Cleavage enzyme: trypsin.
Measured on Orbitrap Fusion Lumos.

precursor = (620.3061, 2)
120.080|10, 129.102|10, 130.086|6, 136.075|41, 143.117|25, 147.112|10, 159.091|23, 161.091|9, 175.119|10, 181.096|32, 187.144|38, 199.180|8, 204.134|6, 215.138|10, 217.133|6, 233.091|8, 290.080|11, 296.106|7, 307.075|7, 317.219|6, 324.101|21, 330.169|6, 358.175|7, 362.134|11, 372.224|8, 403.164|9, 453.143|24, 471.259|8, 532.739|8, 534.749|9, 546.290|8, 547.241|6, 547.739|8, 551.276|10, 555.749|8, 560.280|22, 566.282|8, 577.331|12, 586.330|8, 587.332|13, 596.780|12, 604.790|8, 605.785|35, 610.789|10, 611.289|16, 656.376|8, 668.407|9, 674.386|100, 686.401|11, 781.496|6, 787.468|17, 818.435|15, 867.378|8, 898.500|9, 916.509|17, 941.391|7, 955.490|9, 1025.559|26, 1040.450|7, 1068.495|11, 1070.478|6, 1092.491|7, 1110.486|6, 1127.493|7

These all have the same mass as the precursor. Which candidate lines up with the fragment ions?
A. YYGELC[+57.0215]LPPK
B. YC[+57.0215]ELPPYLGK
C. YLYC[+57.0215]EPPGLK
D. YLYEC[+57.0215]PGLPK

B fits best. b and y ions matched: 1 for A, 9 for B, 2 for C and 1 for D.

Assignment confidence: 0.99
Peak labels:
- 147.11: y1
- 204.13: y2
- 317.22: y3
- 577.33: y5
- 674.39: y6
- 787.47: y7
- 916.51: y8
- 324.10: b2
- 453.14: b3
- 129.10: y1-18
- 130.09: y1-17
- 898.50: y8-18
- 296.11: a2
- 358.18: internal-PPY
- 403.16: internal-C[+57.0215]EL
- 471.26: internal-LPPY
- 136.08: imm(Y)